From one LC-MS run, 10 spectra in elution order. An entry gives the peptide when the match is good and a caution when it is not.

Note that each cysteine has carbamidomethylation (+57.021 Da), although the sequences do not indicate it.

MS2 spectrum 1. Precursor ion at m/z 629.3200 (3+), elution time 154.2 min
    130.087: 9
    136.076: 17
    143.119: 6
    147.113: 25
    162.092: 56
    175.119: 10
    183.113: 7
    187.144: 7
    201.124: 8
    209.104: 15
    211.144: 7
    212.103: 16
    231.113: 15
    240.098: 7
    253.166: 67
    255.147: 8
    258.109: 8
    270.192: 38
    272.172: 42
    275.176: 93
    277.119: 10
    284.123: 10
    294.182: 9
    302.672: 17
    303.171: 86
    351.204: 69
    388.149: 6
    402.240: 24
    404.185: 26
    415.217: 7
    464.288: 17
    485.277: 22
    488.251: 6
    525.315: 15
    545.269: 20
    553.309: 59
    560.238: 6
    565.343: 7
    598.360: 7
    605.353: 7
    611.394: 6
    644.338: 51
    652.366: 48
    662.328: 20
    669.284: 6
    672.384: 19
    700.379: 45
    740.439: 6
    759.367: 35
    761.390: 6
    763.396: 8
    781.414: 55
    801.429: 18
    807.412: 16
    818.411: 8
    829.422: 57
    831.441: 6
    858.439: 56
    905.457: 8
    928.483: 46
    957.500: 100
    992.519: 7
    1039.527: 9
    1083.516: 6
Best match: IRPGEFEQFESTIGFK picked at isotope +1
Conf.: uncertain
Close rivals: IRPGEFEQ[+0.9840]FESTIGFK (outside chance)
Taxon: Homo sapiens
Marked peaks, assuming the first: [(147.113, "y1"), (294.182, "y2"), (351.204, "y3"), (464.288, "y4"), (565.343, "y5"), (652.366, "y6"), (781.414, "y7"), (928.483, "y8"), (270.192, "b2"), (553.309, "b5"), (700.379, "b6"), (829.422, "b7"), (415.217, "b7++"), (130.087, "y1-NH3"), (763.396, "y7-H2O"), (1039.527, "y9-NH3"), (253.166, "b2-NH3"), (175.119, "b3-H2O++"), (759.367, "b13-NH3++"), (525.315, "a5"), (672.384, "a6"), (801.429, "a7"), (240.098, "internal EQ-H2O"), (258.109, "internal EQ"), (277.119, "internal EF"), (284.123, "internal PGE"), (560.238, "internal PGEFE")]

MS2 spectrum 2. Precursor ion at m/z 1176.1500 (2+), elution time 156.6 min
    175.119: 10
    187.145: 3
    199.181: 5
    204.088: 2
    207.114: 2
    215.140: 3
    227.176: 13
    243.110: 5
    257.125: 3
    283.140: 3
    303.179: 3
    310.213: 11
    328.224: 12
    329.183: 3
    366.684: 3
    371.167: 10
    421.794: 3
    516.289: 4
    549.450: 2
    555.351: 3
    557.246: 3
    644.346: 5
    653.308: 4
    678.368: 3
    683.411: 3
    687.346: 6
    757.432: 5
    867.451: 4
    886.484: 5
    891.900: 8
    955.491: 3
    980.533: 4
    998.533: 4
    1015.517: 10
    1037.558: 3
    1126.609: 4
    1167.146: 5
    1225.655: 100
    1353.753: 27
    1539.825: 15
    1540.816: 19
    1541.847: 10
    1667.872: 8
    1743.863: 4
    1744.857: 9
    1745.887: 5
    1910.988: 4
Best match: LITINQQWKPIEELQNVQR picked at isotope +1
Conf.: favoured
Close rivals: LITINQQ[+0.9840]WKPIEELQNVQR (outside chance); LITINQ[+0.9840]QWKPIEELQNVQR (outside chance)
Taxon: Homo sapiens
Marked peaks, assuming the first: [(175.119, "y1"), (303.179, "y2"), (516.289, "y4"), (644.346, "y5"), (757.432, "y6"), (886.484, "y7"), (1015.517, "y8"), (1225.655, "y10"), (1353.753, "y11"), (1539.825, "y12"), (1667.872, "y13"), (955.491, "y15++"), (227.176, "b2"), (328.224, "b3"), (555.351, "b5"), (683.411, "b6"), (310.213, "b3-H2O"), (980.533, "b8-NH3"), (199.181, "a2"), (1167.146, "prec-NH3++"), (187.145, "internal IT-CO"), (215.140, "internal IT"), (243.110, "internal NQ"), (257.125, "internal QQ"), (329.183, "internal TIN"), (371.167, "internal NQQ"), (557.246, "internal NQQW"), (1540.816, "y12 iso1")]

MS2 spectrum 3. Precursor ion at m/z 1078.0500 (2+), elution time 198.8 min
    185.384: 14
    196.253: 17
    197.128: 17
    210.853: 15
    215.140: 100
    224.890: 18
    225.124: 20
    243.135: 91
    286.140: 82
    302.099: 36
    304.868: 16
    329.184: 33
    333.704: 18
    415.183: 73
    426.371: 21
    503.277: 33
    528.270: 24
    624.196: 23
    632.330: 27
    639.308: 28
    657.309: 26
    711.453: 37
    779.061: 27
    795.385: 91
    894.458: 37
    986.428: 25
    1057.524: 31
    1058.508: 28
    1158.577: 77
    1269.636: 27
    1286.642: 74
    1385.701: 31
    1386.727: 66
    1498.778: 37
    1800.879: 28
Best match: EIIGDELVQTYVYEGVEAK
Conf.: secure
Elemental formula: C97H151N21O34; Matched intensity: 71%; Taxon: Homo sapiens
Marked peaks: [(503.277, "y5"), (632.330, "y6"), (795.385, "y7"), (894.458, "y8"), (1057.524, "y9"), (1158.577, "y10"), (1286.642, "y11"), (1385.701, "y12"), (1498.778, "y13"), (243.135, "b2"), (528.270, "b5"), (657.309, "b6"), (329.184, "y3-H2O"), (225.124, "b2-H2O"), (639.308, "b6-H2O"), (215.140, "a2"), (286.140, "internal IGD"), (302.099, "internal GDE"), (415.183, "internal IGDE")]

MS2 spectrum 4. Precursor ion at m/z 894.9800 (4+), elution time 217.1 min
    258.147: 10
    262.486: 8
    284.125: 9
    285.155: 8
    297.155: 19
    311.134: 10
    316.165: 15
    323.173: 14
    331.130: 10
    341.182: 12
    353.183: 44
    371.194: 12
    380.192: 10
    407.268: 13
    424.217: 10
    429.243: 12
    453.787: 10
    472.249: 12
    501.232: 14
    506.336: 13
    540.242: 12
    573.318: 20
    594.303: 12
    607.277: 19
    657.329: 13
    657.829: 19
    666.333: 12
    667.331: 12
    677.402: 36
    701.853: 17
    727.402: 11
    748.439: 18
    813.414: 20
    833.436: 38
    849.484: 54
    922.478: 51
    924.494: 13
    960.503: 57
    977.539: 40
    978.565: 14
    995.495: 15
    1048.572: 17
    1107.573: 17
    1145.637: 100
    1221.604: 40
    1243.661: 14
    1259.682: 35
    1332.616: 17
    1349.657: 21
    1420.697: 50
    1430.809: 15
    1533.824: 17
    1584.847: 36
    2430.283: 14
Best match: FAAEEFKVPAATSAIITNDGIGINPAQTAGNVFLK picked at isotope +1
Conf.: probable
Elemental formula: C162H255N41O50; Matched intensity: 54%; Taxon: Homo sapiens
Marked peaks: [(407.268, "y3"), (506.336, "y4"), (677.402, "y6"), (748.439, "y7"), (849.484, "y8"), (977.539, "y9"), (1048.572, "y10"), (1145.637, "y11"), (573.318, "y11++"), (1259.682, "y12"), (1243.661, "y25++"), (922.478, "b8"), (1349.657, "b13"), (1420.697, "b14"), (1533.824, "b15"), (960.503, "y9-NH3"), (666.333, "b13-H2O++"), (701.853, "b14-H2O++"), (285.155, "internal GIN"), (297.155, "internal PAQ"), (341.182, "internal PAAT")]

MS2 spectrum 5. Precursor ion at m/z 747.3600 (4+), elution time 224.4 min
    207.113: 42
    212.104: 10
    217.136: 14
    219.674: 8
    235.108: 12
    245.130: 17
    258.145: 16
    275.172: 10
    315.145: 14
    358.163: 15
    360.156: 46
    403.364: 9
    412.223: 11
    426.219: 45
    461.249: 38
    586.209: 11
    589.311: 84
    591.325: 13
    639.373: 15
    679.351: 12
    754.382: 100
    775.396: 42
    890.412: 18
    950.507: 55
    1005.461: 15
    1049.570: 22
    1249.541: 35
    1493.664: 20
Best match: SFIKDYPVVSIEDPFDQDDWGAWQK picked at isotope +1
Conf.: probable
Elemental formula: C139H193N31O43; Matched intensity: 82%; Taxon: Homo sapiens
Marked peaks: [(275.172, "y2"), (461.249, "y3"), (589.311, "y5"), (775.396, "y6"), (890.412, "y7"), (1005.461, "y8"), (235.108, "b2"), (591.325, "b5"), (754.382, "b6"), (426.219, "b7++"), (950.507, "b8"), (1049.570, "b9"), (258.145, "y2-NH3"), (207.113, "a2"), (217.136, "internal PF-CO"), (245.130, "internal PF"), (315.145, "internal WQ"), (358.163, "internal IED"), (360.156, "internal DPF")]

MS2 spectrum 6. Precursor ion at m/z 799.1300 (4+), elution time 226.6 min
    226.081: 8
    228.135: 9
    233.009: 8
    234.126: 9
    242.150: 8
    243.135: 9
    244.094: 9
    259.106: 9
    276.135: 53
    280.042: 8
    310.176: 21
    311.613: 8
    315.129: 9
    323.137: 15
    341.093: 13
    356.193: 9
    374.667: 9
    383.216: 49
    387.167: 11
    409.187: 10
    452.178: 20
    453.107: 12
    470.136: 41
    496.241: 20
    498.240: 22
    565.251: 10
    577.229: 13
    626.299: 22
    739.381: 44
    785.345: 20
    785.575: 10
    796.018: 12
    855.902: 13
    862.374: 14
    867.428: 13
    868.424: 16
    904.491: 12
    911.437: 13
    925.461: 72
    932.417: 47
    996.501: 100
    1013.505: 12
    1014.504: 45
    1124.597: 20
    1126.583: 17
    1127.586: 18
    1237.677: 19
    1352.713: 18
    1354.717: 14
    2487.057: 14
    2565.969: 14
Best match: NLQDAENFFQFQGDADDLKAWLQDAHR picked at isotope +1
Conf.: probable
Elemental formula: C141H202N40O46; Matched intensity: 55%; Taxon: Homo sapiens
Marked peaks: [(383.216, "y3"), (498.240, "y4"), (626.299, "y5"), (739.381, "y6"), (925.461, "y7"), (996.501, "y8"), (1124.597, "y9"), (1237.677, "y10"), (1352.713, "y11"), (855.902, "y15++"), (228.135, "b2"), (356.193, "b3"), (785.345, "b7"), (932.417, "b8"), (911.437, "y16-NH3++"), (242.150, "internal LQ"), (244.094, "internal QD"), (276.135, "internal FQ"), (315.129, "internal QDA"), (409.187, "internal NFF")]

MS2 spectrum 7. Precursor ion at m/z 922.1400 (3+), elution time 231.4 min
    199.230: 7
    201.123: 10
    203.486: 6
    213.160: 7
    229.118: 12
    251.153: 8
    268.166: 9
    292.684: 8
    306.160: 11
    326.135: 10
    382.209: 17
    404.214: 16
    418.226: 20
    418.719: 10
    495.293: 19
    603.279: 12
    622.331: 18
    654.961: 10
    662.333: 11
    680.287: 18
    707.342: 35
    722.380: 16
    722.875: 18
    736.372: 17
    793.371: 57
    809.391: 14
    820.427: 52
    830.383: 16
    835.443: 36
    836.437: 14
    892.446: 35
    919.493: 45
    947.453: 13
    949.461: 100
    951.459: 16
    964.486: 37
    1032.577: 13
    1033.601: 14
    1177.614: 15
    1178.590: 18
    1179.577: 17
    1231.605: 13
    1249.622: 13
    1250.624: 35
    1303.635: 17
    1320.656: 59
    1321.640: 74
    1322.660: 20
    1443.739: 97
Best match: HLGNTVNVEVDAAPGLNLGVIMNEMR picked at isotope +1
Conf.: probable
Elemental formula: C117H195N35O38S2; Matched intensity: 63%; Taxon: Homo sapiens
Marked peaks: [(306.160, "y2"), (680.287, "y5"), (793.371, "y6"), (892.446, "y7"), (949.461, "y8"), (1443.739, "y13"), (722.380, "y13++"), (251.153, "b2"), (622.331, "b6"), (736.372, "b7"), (835.443, "b8"), (418.226, "b8++"), (964.486, "b9"), (1178.590, "b11"), (1249.622, "b12"), (1320.656, "b13"), (947.453, "b9-NH3"), (1231.605, "b12-H2O"), (1303.635, "b13-NH3"), (201.123, "internal TV"), (213.160, "internal VI"), (229.118, "internal VE"), (268.166, "internal PGL"), (382.209, "internal PGLN"), (495.293, "internal PGLNL"), (722.875, "y13++ iso1"), (1250.624, "b12 iso1")]

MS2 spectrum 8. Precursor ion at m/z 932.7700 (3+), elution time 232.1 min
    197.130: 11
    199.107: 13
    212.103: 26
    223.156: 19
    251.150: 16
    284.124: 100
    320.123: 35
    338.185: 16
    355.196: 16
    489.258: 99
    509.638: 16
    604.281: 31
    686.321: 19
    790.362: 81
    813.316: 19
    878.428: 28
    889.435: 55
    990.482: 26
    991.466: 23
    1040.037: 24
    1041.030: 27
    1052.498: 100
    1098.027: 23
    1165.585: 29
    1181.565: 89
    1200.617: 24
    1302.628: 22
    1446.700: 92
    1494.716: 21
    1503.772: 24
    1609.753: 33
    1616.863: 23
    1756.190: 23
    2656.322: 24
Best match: DGFNPADVEAGLYGSHLYVWDWQR picked at isotope +1
Conf.: probable
Elemental formula: C129H175N33O38; Matched intensity: 73%; Taxon: Homo sapiens
Marked peaks: [(489.258, "y3"), (604.281, "y4"), (790.362, "y5"), (889.435, "y6"), (1052.498, "y7"), (1165.585, "y8"), (1302.628, "y9"), (1446.700, "y11"), (1609.753, "y12"), (990.482, "y16++"), (1181.565, "y20++"), (320.123, "b3"), (686.321, "y10-H2O++"), (212.103, "internal NP"), (223.156, "internal HL-CO"), (251.150, "internal HL"), (284.124, "internal PAD"), (338.185, "internal SHL")]

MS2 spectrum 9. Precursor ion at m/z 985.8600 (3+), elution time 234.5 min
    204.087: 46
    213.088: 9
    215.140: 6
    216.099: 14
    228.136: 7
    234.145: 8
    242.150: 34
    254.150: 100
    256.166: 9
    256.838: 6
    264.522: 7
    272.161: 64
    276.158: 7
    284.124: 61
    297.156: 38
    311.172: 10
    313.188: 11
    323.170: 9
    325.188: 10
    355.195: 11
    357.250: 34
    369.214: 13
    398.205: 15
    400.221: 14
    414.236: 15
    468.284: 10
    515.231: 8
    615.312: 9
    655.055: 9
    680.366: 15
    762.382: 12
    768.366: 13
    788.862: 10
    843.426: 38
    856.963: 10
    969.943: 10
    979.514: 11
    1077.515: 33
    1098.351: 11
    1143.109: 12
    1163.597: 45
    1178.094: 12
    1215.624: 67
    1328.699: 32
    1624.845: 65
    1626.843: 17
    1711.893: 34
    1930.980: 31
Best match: ISALQSAGVVVSMSPAQLGTTIYKEFEK picked at isotope +1
Conf.: probable
Elemental formula: C132H216N32O42S; Matched intensity: 56%; Taxon: Homo sapiens
Marked peaks: [(276.158, "y2"), (680.366, "y5"), (843.426, "y6"), (1215.624, "y10"), (1328.699, "y11"), (1624.845, "y14"), (1711.893, "y15"), (1178.094, "y22++"), (272.161, "b3"), (1626.843, "b17"), (254.150, "b3-H2O"), (979.514, "prec-H2O+++"), (215.140, "internal TI"), (216.099, "internal QS"), (228.136, "internal AGV"), (242.150, "internal LQ"), (256.166, "internal GVV"), (297.156, "internal PAQ"), (313.188, "internal ALQ"), (400.221, "internal SALQ")]

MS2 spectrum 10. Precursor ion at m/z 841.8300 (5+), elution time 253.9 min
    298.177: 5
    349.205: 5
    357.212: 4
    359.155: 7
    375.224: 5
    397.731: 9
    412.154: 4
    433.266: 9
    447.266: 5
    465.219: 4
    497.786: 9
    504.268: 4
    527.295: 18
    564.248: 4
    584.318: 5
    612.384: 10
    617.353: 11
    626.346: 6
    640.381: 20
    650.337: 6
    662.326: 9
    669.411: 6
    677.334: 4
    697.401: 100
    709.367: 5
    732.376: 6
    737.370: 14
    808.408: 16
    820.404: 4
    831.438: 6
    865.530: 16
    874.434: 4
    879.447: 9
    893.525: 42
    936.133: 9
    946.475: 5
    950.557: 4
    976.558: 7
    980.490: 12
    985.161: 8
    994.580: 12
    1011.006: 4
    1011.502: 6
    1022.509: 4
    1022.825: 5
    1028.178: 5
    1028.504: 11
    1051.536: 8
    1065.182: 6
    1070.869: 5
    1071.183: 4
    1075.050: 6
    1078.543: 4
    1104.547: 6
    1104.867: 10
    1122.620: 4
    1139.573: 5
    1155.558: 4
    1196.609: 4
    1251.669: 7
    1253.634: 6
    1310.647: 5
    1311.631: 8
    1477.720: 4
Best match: LREQLGPVTQEFWDNLEKETEGLRQEMSKDLEEVK picked at isotope +1
Conf.: probable
Elemental formula: C182H291N49O63S; Matched intensity: 72%; Taxon: Homo sapiens
Marked peaks: [(375.224, "y3"), (504.268, "y4"), (617.353, "y5"), (732.376, "y6"), (1078.543, "y9"), (831.438, "y14++"), (946.475, "y16++"), (1011.006, "y17++"), (1075.050, "y18++"), (1139.573, "y19++"), (1310.647, "y22++"), (936.133, "y23+++"), (985.161, "y24+++"), (1028.178, "y25+++"), (1104.547, "y27+++"), (527.295, "b4"), (640.381, "b5"), (697.401, "b6"), (349.205, "b6++"), (397.731, "b7++"), (893.525, "b8"), (447.266, "b8++"), (994.580, "b9"), (497.786, "b9++"), (1122.620, "b10"), (1251.669, "b11"), (626.346, "b11++"), (1028.504, "b17++"), (1196.609, "b30+++"), (357.212, "y3-H2O"), (737.370, "y12-H2O++"), (976.558, "b9-H2O"), (612.384, "a5"), (669.411, "a6"), (865.530, "a8"), (298.177, "internal PVT"), (359.155, "internal TQE"), (1011.502, "y17++ iso1")]

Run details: Sampled organism(s): Homo sapiens. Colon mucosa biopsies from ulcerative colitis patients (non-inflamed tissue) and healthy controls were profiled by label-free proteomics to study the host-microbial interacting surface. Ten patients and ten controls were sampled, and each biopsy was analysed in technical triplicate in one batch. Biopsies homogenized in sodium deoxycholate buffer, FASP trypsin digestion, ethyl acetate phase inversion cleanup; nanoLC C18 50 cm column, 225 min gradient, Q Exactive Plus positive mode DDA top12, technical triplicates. Digestion enzyme: trypsin. Fragmented using HCD.